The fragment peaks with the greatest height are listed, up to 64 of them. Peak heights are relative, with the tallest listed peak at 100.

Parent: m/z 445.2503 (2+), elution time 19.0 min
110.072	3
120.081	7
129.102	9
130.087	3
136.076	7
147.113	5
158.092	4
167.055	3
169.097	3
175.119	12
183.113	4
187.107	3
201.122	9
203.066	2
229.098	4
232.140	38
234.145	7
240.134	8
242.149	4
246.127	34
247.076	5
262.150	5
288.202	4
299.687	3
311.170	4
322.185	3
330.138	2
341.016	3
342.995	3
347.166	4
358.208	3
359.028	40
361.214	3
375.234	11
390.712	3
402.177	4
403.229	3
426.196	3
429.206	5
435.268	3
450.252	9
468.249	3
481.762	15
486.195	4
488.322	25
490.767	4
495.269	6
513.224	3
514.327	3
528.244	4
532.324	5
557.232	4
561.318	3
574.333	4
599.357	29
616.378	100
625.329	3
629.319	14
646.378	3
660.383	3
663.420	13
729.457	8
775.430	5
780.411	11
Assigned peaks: 175.119 [y1], 262.150 [y2], 375.234 [y3], 488.322 [y4], 616.378 [y5], 729.457 [y6], 402.177 [b3], 158.092 [y1-NH3], 358.208 [y3-NH3], 599.357 [y5-NH3], 299.687 [y5-H2O^2+], 246.127 [a2], 183.113 [int. LS-H2O], 201.122 [int. LS], 242.149 [int. IQ]
Peptide call: C[+57.0215]IQILSR
How sure: 0.99
Molecular formula: C37H68N12O11S | Calculated monoisotopic mass: 888.4851 Da

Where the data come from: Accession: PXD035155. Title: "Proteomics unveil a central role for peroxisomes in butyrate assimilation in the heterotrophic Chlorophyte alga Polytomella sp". This one is from Polytomella sp. SAG 198.80. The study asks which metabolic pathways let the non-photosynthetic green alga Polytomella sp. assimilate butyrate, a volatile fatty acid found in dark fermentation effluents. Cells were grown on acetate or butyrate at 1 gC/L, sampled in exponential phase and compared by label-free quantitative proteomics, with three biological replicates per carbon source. The sample: strain: SAG 198.80; material: cells; medium: HBP medium with butyrate (1 gC/L); time: exponential growth phase. Enzymatic digestion was performed using trypsin. Spectrometer: Q Exactive HF.